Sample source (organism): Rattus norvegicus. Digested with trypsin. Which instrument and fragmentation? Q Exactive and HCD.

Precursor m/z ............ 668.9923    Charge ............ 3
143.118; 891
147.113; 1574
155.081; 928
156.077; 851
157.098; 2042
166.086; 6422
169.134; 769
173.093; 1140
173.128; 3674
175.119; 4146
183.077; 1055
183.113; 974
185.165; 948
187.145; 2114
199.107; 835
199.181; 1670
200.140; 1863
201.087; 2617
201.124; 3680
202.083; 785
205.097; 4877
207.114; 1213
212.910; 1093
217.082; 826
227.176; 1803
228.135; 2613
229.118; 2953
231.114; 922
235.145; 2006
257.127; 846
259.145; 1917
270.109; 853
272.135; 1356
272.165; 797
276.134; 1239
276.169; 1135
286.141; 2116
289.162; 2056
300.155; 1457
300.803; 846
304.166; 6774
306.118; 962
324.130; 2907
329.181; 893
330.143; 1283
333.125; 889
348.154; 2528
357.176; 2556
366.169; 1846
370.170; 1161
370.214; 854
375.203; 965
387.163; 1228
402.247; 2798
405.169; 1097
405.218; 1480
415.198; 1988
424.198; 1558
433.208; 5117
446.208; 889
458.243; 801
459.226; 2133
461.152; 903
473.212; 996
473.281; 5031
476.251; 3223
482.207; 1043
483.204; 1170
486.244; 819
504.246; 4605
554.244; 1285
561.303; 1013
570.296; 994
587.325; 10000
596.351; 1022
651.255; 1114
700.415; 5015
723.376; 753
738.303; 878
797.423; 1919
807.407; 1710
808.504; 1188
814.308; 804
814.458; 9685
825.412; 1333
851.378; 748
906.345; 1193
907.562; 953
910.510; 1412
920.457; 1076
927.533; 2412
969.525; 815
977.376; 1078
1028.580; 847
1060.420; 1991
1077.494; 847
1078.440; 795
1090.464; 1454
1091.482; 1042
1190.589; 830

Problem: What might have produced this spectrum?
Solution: LSGGMSEEDATLNLNAINR
Estimated confidence: 99%

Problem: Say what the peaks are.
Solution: [(175.119, "y1"), (289.162, "y2"), (402.247, "y3"), (473.281, "y4"), (587.325, "y5"), (700.415, "y6"), (814.458, "y7"), (927.533, "y8"), (1028.580, "y9"), (201.124, "b2"), (446.208, "b5"), (906.345, "b9"), (977.376, "b10"), (1078.440, "b11"), (272.135, "y2-NH3"), (570.296, "y5-NH3"), (797.423, "y7-NH3"), (910.510, "y8-NH3"), (183.113, "b2-H2O"), (1060.420, "b11-H2O"), (173.128, "a2"), (202.083, "internal-SGG"), (329.181, "internal-TLN"), (333.125, "internal-SGGM"), (461.152, "internal-SEED")]

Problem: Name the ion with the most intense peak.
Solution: m/z 587.325 is assigned as y5, that is, the last 5 residues (NAINR), charge 1+.

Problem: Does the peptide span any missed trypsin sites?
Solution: There are none.

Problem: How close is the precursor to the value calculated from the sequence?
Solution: Error in ppm: -1.6 (calculated m/z 668.9933).